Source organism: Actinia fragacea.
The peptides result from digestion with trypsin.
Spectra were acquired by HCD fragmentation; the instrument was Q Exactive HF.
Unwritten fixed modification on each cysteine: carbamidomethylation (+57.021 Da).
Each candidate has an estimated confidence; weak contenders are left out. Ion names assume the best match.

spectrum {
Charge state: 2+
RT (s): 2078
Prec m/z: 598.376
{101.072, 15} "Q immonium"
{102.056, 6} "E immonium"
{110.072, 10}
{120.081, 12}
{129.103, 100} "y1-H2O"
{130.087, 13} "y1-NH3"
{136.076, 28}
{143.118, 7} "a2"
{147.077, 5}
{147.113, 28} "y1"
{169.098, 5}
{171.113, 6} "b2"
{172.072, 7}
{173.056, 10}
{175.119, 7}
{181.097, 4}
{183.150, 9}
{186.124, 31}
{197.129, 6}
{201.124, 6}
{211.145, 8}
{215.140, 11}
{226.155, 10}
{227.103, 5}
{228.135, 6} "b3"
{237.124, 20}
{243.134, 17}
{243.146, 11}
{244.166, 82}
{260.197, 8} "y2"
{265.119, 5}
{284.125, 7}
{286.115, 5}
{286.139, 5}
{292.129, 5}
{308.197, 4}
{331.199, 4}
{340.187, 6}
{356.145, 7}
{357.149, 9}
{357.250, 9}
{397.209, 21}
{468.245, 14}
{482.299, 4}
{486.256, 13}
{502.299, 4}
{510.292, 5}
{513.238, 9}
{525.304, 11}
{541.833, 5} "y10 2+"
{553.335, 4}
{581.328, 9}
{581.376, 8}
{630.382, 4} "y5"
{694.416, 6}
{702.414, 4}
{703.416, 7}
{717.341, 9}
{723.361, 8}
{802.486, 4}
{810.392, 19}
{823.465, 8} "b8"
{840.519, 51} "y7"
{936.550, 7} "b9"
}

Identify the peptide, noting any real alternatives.
LGGKPLEQLIK - 99%

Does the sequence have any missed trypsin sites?
The peptide contains none.

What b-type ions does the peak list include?
b2, b3, b8 and b9.

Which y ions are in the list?
y1, y2, y5, y7 and y10.